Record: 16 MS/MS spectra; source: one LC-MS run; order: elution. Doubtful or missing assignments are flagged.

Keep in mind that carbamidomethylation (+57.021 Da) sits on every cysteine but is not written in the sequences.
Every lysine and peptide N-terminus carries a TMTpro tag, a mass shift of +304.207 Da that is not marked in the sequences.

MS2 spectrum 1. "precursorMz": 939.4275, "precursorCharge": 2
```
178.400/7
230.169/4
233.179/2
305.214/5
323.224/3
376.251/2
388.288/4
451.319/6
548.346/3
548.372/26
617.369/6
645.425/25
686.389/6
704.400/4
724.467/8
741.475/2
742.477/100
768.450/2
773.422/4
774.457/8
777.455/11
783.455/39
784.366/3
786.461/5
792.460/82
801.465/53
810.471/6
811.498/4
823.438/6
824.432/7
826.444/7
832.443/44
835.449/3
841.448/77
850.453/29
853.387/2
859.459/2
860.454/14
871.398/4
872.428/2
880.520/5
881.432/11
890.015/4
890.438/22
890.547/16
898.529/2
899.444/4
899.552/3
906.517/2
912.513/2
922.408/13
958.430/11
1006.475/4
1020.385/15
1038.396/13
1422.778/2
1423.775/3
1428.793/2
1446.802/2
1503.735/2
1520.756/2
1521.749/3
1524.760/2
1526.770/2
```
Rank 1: SRS[+79.9663]S[+79.9663]SS[+79.9663]PPPK (50%) / SRS[+79.9663]SS[+79.9663]S[+79.9663]PPPK (30%) / SRSS[+79.9663]S[+79.9663]S[+79.9663]PPPK (10%) / S[+79.9663]RSS[+79.9663]SS[+79.9663]PPPK (5%)
The fragments leave the site open.
Peaks accounted for (first sequence):
- 305.214: intact tag
- 451.319: y1
- 548.346: b2
- 548.372: y2
- 617.369: b3-H3PO4
- 645.425: y3
- 724.467: y4-H2O
- 742.477: y4
- 784.366: b4-H3PO4
- 811.498: y5-H3PO4
- 871.398: b5-H3PO4
- 890.438: precursor-H3PO4++
- 898.529: y6-H3PO4
- 1038.396: b6-H3PO4

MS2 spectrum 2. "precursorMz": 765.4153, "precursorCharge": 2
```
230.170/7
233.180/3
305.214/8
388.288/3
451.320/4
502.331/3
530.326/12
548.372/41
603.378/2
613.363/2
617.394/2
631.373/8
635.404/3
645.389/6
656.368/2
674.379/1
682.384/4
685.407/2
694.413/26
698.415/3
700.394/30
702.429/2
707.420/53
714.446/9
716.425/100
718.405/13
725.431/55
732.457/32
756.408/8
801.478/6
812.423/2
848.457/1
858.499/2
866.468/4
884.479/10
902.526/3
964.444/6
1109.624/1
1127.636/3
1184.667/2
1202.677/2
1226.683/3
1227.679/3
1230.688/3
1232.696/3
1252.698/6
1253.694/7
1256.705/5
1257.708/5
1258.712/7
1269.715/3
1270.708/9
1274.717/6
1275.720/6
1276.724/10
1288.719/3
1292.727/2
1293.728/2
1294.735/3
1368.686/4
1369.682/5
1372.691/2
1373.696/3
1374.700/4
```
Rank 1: PQTS[+79.9663]PSPK (75%) / PQTSPS[+79.9663]PK (25%)
The fragments leave the site open.
Peaks accounted for (first sequence):
- 305.214: intact tag
- 451.320: y1
- 502.331: a2
- 530.326: b2
- 548.372: y2
- 603.378: a3
- 613.363: b3-H2O
- 617.394: y3-H2O
- 631.373: b3
- 635.404: y3
- 700.394: b4-H3PO4
- 714.446: y4-H2O
- 716.425: precursor-H3PO4++
- 732.457: y4
- 756.408: precursor-H2O++
- 801.478: y5-H3PO4
- 884.479: b6-H3PO4
- 902.526: y6-H3PO4
- 964.444: b6-H2O

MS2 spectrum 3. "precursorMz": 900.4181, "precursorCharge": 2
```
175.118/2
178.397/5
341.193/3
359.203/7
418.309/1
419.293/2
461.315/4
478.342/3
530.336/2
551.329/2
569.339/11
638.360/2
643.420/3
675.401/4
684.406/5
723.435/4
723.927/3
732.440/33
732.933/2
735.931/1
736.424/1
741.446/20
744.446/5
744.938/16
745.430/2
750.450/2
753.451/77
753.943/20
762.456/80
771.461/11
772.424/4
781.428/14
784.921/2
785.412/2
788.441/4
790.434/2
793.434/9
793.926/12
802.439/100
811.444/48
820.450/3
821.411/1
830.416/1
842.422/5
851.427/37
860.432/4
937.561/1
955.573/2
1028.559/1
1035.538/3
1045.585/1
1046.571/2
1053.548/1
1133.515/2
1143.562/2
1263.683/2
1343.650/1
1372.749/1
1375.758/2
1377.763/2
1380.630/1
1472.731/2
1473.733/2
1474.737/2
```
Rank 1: RS[+79.9663]LS[+79.9663]RS[+79.9663]PLPSR (90%)
Peaks accounted for:
- 175.118: y1
- 341.193: y3-H2O
- 359.203: y3
- 461.315: b1
- 530.336: b2-H3PO4
- 551.329: y5-H2O
- 569.339: y5
- 638.360: y6-H3PO4
- 643.420: b3-H3PO4
- 851.427: precursor-H3PO4++
- 1133.515: b6-H3PO4
- 1343.650: b8-H3PO4

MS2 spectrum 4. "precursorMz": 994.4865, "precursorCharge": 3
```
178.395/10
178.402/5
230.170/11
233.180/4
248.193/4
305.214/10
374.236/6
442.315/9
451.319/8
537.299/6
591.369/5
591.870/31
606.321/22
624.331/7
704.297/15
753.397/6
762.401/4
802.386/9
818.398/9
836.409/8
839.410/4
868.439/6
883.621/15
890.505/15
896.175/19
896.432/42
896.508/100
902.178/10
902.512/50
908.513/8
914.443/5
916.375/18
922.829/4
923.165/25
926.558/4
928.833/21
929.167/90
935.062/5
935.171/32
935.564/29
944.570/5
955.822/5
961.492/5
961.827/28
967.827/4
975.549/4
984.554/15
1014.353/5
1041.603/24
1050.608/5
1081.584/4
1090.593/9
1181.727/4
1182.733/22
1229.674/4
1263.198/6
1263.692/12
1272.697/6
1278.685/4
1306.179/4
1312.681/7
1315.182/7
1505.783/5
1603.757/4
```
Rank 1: S[+79.9663]YS[+79.9663]PDGKES[+79.9663]PSDKK (80%)
Peaks accounted for:
- 305.214: intact tag
- 442.315: y2++
- 451.319: y1
- 537.299: b2-H3PO4
- 591.870: y5++
- 704.297: b3-H3PO4
- 883.621: y2
- 916.375: b5-H3PO4
- 935.564: y9-H3PO4++
- 961.827: precursor-H3PO4+++
- 975.549: y9-H2O++
- 984.554: y9++
- 1014.353: b5
- 1041.603: y11-H3PO4++
- 1081.584: y11-H2O++
- 1090.593: y11++
- 1182.733: y5

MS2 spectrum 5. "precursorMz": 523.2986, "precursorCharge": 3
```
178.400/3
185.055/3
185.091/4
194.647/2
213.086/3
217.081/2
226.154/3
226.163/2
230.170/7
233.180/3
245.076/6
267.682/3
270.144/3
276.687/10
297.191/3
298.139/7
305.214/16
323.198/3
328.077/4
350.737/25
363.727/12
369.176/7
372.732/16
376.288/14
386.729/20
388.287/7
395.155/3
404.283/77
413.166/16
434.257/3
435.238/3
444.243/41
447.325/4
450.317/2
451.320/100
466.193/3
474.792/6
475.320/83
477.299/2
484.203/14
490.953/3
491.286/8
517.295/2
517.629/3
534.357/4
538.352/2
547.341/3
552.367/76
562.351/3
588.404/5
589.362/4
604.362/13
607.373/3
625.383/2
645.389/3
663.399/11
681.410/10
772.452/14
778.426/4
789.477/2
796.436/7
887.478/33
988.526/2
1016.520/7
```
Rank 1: VALS[-18.0106]DDETK (85%)
Peaks accounted for:
- 185.055: internal S[-18.0106]D
- 217.081: internal DE-CO
- 226.163: y1++
- 245.076: internal DE
- 267.682: y2-H2O++
- 276.687: y2++
- 298.139: internal LS[-18.0106]D
- 305.214: intact tag
- 369.176: internal ALS[-18.0106]D
- 376.288: a1
- 404.283: b1
- 413.166: internal LS[-18.0106]DD
- 447.325: a2
- 451.320: y1
- 475.320: b2
- 517.295: precursor-H2O+++
- 517.629: precursor-H2O+++ M+1
- 534.357: y2-H2O
- 552.367: y2
- 588.404: b3
- 663.399: y3-H2O
- 681.410: y3
- 772.452: b5
- 778.426: y4-H2O
- 796.436: y4
- 887.478: b6
- 988.526: a7
- 1016.520: b7

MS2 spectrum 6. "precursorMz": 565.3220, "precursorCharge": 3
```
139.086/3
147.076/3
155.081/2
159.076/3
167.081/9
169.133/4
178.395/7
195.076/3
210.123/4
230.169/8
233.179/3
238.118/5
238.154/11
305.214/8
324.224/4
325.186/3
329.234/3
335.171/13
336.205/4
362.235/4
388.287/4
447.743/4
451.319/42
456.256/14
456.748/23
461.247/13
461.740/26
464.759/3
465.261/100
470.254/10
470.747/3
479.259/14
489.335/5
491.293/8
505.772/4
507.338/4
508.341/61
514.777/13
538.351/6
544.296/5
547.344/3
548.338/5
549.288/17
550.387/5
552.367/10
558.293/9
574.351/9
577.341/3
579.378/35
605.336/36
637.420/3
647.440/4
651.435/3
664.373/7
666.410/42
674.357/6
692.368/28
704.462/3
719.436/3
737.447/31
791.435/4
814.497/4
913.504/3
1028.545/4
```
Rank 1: WNSVS[-18.0106]PASAGK (90%)
Peaks accounted for:
- 139.086: internal S[-18.0106]P-CO
- 159.076: internal AS
- 167.081: internal S[-18.0106]P
- 238.118: internal S[-18.0106]PA
- 305.214: intact tag
- 451.319: y1
- 491.293: b1
- 508.341: y2
- 577.341: a2
- 579.378: y3
- 605.336: b2
- 664.373: a3
- 666.410: y4
- 674.357: b3-H2O
- 692.368: b3
- 719.436: y5-H2O
- 737.447: y5
- 791.435: b4
- 1028.545: b7

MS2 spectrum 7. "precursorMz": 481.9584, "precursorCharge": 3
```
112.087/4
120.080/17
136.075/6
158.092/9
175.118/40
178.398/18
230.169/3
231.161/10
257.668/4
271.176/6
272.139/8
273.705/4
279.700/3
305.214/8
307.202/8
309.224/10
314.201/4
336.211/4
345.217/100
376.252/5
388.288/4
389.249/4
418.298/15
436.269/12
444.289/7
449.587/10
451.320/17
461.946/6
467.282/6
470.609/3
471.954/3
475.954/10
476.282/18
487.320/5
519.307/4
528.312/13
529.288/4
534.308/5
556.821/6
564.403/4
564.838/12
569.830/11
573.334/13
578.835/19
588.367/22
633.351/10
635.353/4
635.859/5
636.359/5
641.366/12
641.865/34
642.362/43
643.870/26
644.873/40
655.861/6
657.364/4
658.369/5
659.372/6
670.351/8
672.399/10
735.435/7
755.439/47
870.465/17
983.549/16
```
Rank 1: RIDIS[-18.0106]PSTLR (90%)
Peaks accounted for:
- 112.087: immonium R-NH3
- 158.092: y1-NH3
- 175.118: y1
- 231.161: b1++
- 271.176: y2-NH3
- 305.214: intact tag
- 336.211: b3-H2O++
- 345.217: b3++
- 389.249: y3
- 436.269: b5++
- 475.954: precursor-H2O+++
- 476.282: y4
- 519.307: b7-H2O++
- 528.312: b7++
- 569.830: b8-H2O++
- 573.334: y5
- 578.835: b8++
- 672.399: b3-NH3
- 755.439: y7
- 870.465: y8
- 983.549: y9

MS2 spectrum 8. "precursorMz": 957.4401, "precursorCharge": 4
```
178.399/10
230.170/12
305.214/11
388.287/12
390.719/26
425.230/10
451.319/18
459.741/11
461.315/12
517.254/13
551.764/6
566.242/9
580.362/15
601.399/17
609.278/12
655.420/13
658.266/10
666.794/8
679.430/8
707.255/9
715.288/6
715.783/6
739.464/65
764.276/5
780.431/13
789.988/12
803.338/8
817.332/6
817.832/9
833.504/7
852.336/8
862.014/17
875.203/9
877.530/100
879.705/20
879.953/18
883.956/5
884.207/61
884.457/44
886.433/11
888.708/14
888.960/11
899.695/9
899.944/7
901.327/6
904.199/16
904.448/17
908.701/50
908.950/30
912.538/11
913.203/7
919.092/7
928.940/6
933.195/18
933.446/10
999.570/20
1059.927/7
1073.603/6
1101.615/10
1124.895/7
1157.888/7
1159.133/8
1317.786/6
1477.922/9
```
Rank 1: RFGDS[+79.9663]S[+79.9663]DS[+79.9663]DNGFSSTGSTPAKPTVEK (99%)
Peaks accounted for:
- 305.214: intact tag
- 390.719: b4++
- 425.230: b5-H3PO4++
- 451.319: y1
- 461.315: b1
- 566.242: b7-H3PO4++
- 580.362: y2
- 601.399: internal PAK
- 655.420: y6++
- 679.430: y3
- 707.255: b9-H3PO4++
- 739.464: y8++
- 764.276: b10-H3PO4++
- 780.431: b4
- 789.988: y9++
- 833.504: y10++
- 862.014: y11++
- 877.530: y5
- 912.538: y12++
- 999.570: y14++
- 1101.615: y16++
- 1124.895: b17++
- 1477.922: y8

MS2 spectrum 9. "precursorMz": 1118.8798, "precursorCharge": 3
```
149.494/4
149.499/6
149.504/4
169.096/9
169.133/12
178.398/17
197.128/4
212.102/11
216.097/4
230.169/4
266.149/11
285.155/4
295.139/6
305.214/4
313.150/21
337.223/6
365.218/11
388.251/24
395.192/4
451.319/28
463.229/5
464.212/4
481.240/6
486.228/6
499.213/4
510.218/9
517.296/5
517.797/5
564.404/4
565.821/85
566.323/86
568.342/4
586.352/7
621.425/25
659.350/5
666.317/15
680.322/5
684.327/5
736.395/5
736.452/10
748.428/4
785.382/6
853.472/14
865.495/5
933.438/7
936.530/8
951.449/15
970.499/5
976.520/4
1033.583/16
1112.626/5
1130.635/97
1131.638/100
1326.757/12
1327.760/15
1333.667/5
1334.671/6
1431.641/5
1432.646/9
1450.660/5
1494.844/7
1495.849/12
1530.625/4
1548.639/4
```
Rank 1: T[+79.9663]PTPST[+79.9663]PGDTQPNTPAPVPPAEDGIK picked at isotope +1 (50%) / T[+79.9663]PTPS[+79.9663]TPGDTQPNTPAPVPPAEDGIK picked at isotope +1 (35%)
The fragments leave the site open.
Peaks accounted for (first sequence):
- 169.096: internal PA
- 169.133: internal PV-CO
- 197.128: internal PV
- 212.102: internal PN
- 216.097: internal NT
- 266.149: internal PAP
- 295.139: internal PNT-H2O
- 305.214: intact tag
- 313.150: internal PNT
- 365.218: internal PAPV
- 395.192: internal PPAE
- 451.319: y1
- 481.240: internal PNTPA
- 486.228: b1
- 499.213: internal PGDTQ
- 510.218: internal PPAED
- 517.296: y7++
- 517.797: y7++ M+1
- 564.404: y2
- 565.821: y8++
- 566.323: y8++ M+1
- 586.352: b3-H3PO4
- 621.425: y3
- 666.317: b3-H2O
- 684.327: b3
- 736.452: y4
- 865.495: y5
- 936.530: y6
- 951.449: b6-H3PO4
- 1033.583: y7
- 1112.626: y8-H2O
- 1130.635: y8
- 1131.638: y8 M+1
- 1326.757: y10
- 1327.760: y10 M+1
- 1494.844: y12
- 1495.849: y12 M+1

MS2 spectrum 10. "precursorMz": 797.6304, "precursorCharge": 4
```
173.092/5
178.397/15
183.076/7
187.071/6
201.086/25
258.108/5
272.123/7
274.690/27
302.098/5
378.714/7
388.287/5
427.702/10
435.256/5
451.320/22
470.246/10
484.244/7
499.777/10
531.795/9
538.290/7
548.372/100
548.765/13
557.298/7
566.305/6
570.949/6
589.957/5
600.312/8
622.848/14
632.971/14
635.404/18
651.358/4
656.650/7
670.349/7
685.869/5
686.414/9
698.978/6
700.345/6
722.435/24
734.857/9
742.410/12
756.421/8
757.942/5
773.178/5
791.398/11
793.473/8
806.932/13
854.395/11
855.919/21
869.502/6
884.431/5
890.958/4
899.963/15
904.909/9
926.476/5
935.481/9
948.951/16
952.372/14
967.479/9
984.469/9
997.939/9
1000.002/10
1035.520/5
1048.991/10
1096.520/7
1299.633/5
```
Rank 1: SS[+79.9663]KAS[+79.9663]LGS[+79.9663]LEGEAEAEASSPK (50%) / S[+79.9663]SKAS[+79.9663]LGS[+79.9663]LEGEAEAEASSPK (40%) / S[+79.9663]S[+79.9663]KASLGS[+79.9663]LEGEAEAEASSPK (10%)
The fragments leave the site open.
Peaks accounted for (first sequence):
- 173.092: internal EA-CO
- 183.076: internal EA-H2O
- 187.071: internal EG
- 201.086: internal EA
- 258.108: internal GEA
- 272.123: internal AEA
- 274.690: y2++
- 451.320: y1
- 531.795: b4++
- 548.372: y2
- 566.305: b5-H3PO4++
- 622.848: b6-H3PO4++
- 635.404: y3
- 651.358: b7-H3PO4++
- 700.345: b7++
- 722.435: y4
- 734.857: b8-H3PO4++
- 791.398: b9-H3PO4++
- 793.473: y5
- 855.919: b10-H3PO4++
- 884.431: b11-H3PO4++
- 904.909: b10++
- 948.951: b12-H3PO4++
- 984.469: b13-H3PO4++
- 997.939: b12++
- 1048.991: b14-H3PO4++

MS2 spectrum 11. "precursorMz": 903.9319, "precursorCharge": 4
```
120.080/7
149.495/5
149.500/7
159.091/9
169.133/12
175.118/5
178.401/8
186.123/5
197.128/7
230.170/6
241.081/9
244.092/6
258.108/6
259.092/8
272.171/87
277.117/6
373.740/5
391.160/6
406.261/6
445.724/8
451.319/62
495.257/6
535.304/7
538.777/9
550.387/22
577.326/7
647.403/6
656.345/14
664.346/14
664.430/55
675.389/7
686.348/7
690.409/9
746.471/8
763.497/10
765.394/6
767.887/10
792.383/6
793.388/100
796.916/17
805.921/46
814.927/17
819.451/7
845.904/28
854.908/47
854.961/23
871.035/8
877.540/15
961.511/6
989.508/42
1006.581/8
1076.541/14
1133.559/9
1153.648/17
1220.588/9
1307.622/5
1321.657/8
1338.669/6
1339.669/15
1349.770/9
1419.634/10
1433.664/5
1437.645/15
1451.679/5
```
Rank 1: TEEEPVSGSSGSWDQS[+79.9663]SQPVFENVNVK picked at isotope +1 (50%) / TEEEPVSGSSGSWDQSS[+79.9663]QPVFENVNVK picked at isotope +1 (40%) / TEEEPVSGSSGS[+79.9663]WDQSSQPVFENVNVK picked at isotope +1 (10%)
The fragments leave the site open.
Peaks accounted for (first sequence):
- 120.080: immonium F
- 159.091: immonium W
- 169.133: internal PV-CO
- 197.128: internal PV
- 241.081: internal EE-H2O
- 244.092: internal DQ
- 259.092: internal EE
- 277.117: internal FE
- 373.740: y4-NH3++
- 391.160: internal FEN
- 406.261: b1
- 451.319: y1
- 535.304: b2
- 550.387: y2
- 577.326: y7++
- 647.403: y3-NH3
- 664.346: b3
- 664.430: y3
- 675.389: y9++
- 686.348: internal PVFENV
- 746.471: y4-NH3
- 763.497: y4
- 765.394: a4
- 793.388: b4
- 877.540: y5
- 961.511: a6
- 989.508: b6
- 1006.581: y6
- 1076.541: b7
- 1133.559: b8
- 1153.648: y7
- 1220.588: b9
- 1307.622: b10
- 1349.770: y9
- 1433.664: b12-H2O
- 1451.679: b12

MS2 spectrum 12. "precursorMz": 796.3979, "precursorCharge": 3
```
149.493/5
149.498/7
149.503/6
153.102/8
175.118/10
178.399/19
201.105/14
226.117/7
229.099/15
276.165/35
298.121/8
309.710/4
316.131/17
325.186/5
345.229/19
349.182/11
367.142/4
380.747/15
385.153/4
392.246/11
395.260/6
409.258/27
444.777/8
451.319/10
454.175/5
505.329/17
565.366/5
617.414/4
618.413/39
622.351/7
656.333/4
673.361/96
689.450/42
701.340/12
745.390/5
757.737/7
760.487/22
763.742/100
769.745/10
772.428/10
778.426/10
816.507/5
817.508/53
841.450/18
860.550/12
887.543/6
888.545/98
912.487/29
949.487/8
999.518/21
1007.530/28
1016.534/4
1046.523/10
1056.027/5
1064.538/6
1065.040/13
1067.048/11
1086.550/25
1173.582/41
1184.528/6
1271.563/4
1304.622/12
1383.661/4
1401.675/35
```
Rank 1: SLLAAGAPMSSSAS[+79.9663]VPNLSSR (90%)
Peaks accounted for:
- 175.118: y1
- 201.105: internal PM-CO
- 226.117: internal GAP
- 229.099: internal PM
- 298.121: internal PMS-H2O
- 316.131: internal PMS
- 325.186: internal PNL
- 349.182: y3
- 392.246: b1
- 505.329: b2
- 618.413: b3
- 656.333: y6-NH3
- 673.361: y6
- 689.450: b4
- 701.340: y14-H3PO4++
- 760.487: b5
- 763.742: precursor-H3PO4+++
- 772.428: y7
- 817.508: b6
- 841.450: y8-H3PO4
- 860.550: a7
- 888.545: b7
- 912.487: y9-H3PO4
- 949.487: y20-H3PO4++
- 999.518: y10-H3PO4
- 1086.550: y11-H3PO4
- 1173.582: y12-H3PO4
- 1184.528: y11
- 1271.563: y12
- 1304.622: y13-H3PO4
- 1401.675: y14-H3PO4

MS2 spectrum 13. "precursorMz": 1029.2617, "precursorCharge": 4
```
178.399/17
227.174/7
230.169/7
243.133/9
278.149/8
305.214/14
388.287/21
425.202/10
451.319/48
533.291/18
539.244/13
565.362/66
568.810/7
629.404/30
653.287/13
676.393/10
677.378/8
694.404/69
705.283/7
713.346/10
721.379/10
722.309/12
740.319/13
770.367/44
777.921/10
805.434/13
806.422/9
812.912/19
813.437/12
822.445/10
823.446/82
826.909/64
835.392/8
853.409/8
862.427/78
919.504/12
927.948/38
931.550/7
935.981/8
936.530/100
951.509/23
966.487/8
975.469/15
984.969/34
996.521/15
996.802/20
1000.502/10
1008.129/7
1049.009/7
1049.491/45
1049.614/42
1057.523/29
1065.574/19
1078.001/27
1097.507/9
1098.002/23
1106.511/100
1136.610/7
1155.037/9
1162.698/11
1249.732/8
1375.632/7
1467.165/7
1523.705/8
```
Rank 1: VRS[+79.9663]PLQACENLAMNEGGPPTENNSLILEENK picked at isotope +1 (95%)
Peaks accounted for:
- 227.174: internal LI
- 243.133: internal LE
- 305.214: intact tag
- 425.202: internal PPTE
- 451.319: y1
- 533.291: b6++
- 539.244: internal PPTEN
- 565.362: y2
- 568.810: b7++
- 629.404: b3-H3PO4
- 653.287: internal PPTENN
- 676.393: y3-H2O
- 677.378: y3-NH3
- 694.404: y3
- 713.346: b9++
- 721.379: b10-H3PO4++
- 770.367: b10++
- 777.921: b11-H3PO4++
- 805.434: y4-H2O
- 806.422: b4-H2O
- 813.437: b12-H3PO4++
- 823.446: y4
- 826.909: b11++
- 862.427: b12++
- 919.504: b5-H2O
- 927.948: b13++
- 935.981: b14-H3PO4++
- 936.530: y5
- 951.509: y14++
- 984.969: b14++
- 1000.502: b15-H3PO4++
- 1049.491: b15++
- 1049.614: y6
- 1057.523: b17-H3PO4++
- 1065.574: b6
- 1078.001: b16++
- 1097.507: b17-H2O++
- 1098.002: b17-NH3++
- 1106.511: b17++
- 1136.610: b7
- 1155.037: b18++
- 1162.698: y7
- 1249.732: y8
- 1375.632: b22++
- 1467.165: b24-H2O++
- 1523.705: b25-H2O++

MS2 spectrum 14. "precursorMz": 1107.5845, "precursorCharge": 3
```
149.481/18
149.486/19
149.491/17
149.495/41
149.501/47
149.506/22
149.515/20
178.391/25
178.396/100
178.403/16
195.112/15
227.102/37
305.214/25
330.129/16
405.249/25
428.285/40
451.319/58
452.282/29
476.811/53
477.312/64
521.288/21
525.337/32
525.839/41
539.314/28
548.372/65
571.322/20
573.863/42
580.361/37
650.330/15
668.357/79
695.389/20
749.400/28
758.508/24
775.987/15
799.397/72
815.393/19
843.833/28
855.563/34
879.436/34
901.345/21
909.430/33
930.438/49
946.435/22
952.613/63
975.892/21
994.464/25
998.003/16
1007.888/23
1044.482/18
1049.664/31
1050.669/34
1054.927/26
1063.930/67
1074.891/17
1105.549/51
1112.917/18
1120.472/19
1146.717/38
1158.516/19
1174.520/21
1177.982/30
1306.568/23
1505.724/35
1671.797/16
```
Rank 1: ESEVCPVPTNS[+79.9663]PSPPPLPPPPPLPK picked at isotope +2 (55%) / ESEVCPVPTNSPS[+79.9663]PPPLPPPPPLPK picked at isotope +2 (35%) / ESEVCPVPT[+79.9663]NSPSPPPLPPPPPLPK picked at isotope +2 (5%)
The fragments leave the site open.
Peaks accounted for (first sequence):
- 305.214: intact tag
- 405.249: internal PPPL
- 428.285: y5++
- 451.319: y1
- 476.811: y6++
- 477.312: y6++ M+1
- 521.288: b2
- 525.337: y7++
- 525.839: y7++ M+1
- 548.372: y2
- 573.863: y8++
- 650.330: b3
- 749.400: b4
- 758.508: y4
- 775.987: y12++
- 855.563: y5
- 909.430: b5
- 952.613: y6
- 1049.664: y7
- 1050.669: y7 M+1
- 1105.549: b7
- 1146.717: y8

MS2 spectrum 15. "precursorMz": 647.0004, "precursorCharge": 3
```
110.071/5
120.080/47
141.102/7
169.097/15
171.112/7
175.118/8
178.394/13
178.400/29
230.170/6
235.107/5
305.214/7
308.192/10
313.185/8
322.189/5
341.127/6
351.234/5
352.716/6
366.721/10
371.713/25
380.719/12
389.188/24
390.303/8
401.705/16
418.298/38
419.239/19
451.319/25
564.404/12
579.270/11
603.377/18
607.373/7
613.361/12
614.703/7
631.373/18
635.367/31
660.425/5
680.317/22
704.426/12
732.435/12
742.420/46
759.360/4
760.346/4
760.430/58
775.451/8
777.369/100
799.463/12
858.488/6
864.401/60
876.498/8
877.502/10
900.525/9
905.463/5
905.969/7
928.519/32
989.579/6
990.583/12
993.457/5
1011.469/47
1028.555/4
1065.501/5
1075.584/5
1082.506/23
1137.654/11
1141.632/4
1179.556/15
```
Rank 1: LWS[-18.0106]SPAFSPTCPFR (45%) / LWSS[-18.0106]PAFSPTCPFR (45%)
The fragments leave the site open.
Peaks accounted for (first sequence):
- 120.080: immonium F
- 141.102: internal PA-CO
- 169.097: internal PA
- 175.118: y1
- 235.107: internal FS
- 305.214: intact tag
- 322.189: y2
- 389.188: y6++
- 390.303: a1
- 418.298: b1
- 419.239: y3
- 579.270: y4
- 680.317: y5
- 732.435: a4
- 742.420: b4-H2O
- 759.360: y6-H2O
- 760.346: y6-NH3
- 760.430: b4
- 777.369: y6
- 864.401: y7
- 900.525: a6
- 928.519: b6
- 993.457: y8-H2O
- 1011.469: y8
- 1075.584: b7
- 1082.506: y9
- 1179.556: y10

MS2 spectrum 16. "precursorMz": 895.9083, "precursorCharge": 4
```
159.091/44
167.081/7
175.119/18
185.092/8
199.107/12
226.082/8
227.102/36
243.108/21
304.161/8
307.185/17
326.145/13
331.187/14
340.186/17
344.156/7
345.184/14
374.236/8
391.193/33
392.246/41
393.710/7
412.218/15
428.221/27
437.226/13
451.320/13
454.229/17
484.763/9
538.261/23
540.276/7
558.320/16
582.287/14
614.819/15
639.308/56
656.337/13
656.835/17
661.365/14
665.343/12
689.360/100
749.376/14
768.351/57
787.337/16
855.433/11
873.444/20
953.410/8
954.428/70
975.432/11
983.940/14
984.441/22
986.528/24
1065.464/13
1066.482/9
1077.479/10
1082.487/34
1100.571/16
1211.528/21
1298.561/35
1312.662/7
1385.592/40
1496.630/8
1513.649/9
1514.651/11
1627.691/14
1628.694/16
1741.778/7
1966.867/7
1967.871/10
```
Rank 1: SPS[+79.9663]MPSLNQTWPELNQSSEQWETFSER picked at isotope +1 (90%) / S[+79.9663]PSMPSLNQTWPELNQSSEQWETFSER picked at isotope +1 (10%)
The fragments leave the site open.
Peaks accounted for (first sequence):
- 159.091: immonium W
- 167.081: internal PS-H2O
- 175.119: y1
- 185.092: internal PS
- 199.107: internal PE-CO
- 227.102: internal PE
- 243.108: internal NQ
- 304.161: y2
- 326.145: internal NQT-H2O
- 340.186: internal PEL
- 344.156: internal NQT
- 391.193: y3
- 392.246: b1
- 412.218: internal PSLN
- 454.229: internal PELN
- 538.261: y4
- 540.276: internal PSLNQ
- 558.320: b3-H3PO4
- 582.287: internal PELNQ
- 639.308: y5
- 689.360: b4-H3PO4
- 768.351: y6
- 787.337: b4
- 873.444: b6-H3PO4
- 953.410: b6-H2O
- 954.428: y7
- 975.432: y16-NH3++
- 983.940: y16++
- 984.441: y16++ M+1
- 986.528: b7-H3PO4
- 1065.464: y8-NH3
- 1082.487: y8
- 1100.571: b8-H3PO4
- 1211.528: y9
- 1298.561: y10
- 1385.592: y11
- 1496.630: y12-NH3
- 1513.649: y12
- 1514.651: y12 M+1
- 1627.691: y13
- 1628.694: y13 M+1
- 1966.867: y16
- 1967.871: y16 M+1

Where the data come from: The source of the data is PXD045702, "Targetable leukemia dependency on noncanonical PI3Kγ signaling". Taxon: Homo sapiens. Conditions of this sample: extract: phosphopeptide enrichment (Fe-NTA). The sample was digested using trypsin. Run on Orbitrap Fusion Lumos, fragmented with HCD.